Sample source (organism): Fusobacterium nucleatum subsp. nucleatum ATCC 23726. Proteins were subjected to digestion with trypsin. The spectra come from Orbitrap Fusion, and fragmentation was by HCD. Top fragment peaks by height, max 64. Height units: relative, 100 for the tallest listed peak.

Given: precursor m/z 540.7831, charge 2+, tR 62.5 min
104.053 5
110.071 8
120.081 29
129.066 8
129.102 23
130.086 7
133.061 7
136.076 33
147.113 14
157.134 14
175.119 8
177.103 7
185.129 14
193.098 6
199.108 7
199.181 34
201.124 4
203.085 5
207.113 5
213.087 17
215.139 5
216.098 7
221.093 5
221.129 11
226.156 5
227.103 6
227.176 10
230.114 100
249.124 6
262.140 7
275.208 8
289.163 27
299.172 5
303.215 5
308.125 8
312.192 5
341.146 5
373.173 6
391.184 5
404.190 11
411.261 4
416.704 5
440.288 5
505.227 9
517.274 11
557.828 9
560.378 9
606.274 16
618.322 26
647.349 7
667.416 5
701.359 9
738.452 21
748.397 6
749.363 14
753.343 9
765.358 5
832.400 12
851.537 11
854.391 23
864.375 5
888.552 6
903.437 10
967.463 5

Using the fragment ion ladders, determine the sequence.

The 2+ precursor at m/z 540.7831 corresponds to a neutral mass of 1079.552 Da.

y series read C-terminus first; origin at water plus a proton (19.018):
y1 147.113: +128.095 = K
y2 262.140: +115.027 = D
y3 391.184: +129.044 = E
y4 505.227: +114.043 = N
y5 606.274: +101.047 = T
y6 753.343: +147.069 = F
y7 854.391: +101.048 = T
From the final y ion to the full peptide (MH+): 226.17 = maybe L/I + L/I

Sequence with mass gaps: {226.17}TFTNEDK.

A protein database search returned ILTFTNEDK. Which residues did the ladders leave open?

IL accounts for the 226.17 gap (calc. 226.168).
Its calculated mass is 1079.550 Da, and the precursor gives 1079.552.

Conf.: high, 99%
Matched peaks: 147.11 (y1), 262.14 (y2), 391.18 (y3), 505.23 (y4), 606.27 (y5), 753.34 (y6), 854.39 (y7), 227.18 (b2), 129.10 (y1-H2O), 130.09 (y1-NH3), 373.17 (y3-H2O), 199.18 (a2), 120.08 (imm F)
Apparently also in the isolation window: IAM[Oxidation]MTLDGGR/2 at m/z 540.76, with 175.12 (y1), 185.13 (b2), 289.16 (y3), 404.19 (y4), 517.27 (y5), 618.32 (y6), 749.36 (y7)